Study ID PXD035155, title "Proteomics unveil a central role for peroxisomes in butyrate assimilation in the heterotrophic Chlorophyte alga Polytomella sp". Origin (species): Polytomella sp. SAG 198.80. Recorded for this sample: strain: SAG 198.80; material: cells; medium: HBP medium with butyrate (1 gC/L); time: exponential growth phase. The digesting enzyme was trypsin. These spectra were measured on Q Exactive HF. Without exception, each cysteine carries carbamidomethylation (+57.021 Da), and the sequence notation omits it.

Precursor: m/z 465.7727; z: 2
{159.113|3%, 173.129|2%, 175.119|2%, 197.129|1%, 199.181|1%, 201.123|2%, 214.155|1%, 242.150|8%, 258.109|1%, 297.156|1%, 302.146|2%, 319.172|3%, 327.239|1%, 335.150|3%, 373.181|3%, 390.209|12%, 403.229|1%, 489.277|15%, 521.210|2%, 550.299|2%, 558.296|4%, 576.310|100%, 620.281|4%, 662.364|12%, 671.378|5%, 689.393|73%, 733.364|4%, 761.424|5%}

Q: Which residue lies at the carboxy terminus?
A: R, arginine.

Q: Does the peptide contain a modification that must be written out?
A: No, none.

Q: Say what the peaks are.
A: 175.119 y1+ | 319.172 y3+ | 390.209 y4+ | 489.277 y5+ | 576.310 y6+ | 689.393 y7+ | 242.150 b3+ | 302.146 y3-NH3+ | 373.181 y4-NH3+ | 558.296 y6-H2O+ | 671.378 y7-H2O+ | 214.155 a3+ | 173.129 int IS-CO | 201.123 int IS

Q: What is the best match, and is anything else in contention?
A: AGIISVAGSR
Confidence: 99%

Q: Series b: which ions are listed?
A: b3.

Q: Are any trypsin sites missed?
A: No.